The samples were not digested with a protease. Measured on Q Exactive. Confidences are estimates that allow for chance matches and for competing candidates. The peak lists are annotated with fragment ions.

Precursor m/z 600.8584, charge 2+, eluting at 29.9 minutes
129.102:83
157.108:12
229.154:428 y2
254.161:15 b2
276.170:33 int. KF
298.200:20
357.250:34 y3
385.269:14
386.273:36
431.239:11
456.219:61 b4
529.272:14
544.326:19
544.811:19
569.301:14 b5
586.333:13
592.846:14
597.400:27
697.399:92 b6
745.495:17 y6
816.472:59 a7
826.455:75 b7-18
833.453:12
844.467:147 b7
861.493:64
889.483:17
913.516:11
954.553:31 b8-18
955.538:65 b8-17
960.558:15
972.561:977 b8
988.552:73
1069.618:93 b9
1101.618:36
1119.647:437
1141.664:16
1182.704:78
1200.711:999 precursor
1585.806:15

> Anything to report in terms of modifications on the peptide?
None to report.

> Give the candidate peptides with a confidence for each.
RPSDIKFKPL
Estimated probability: 0.99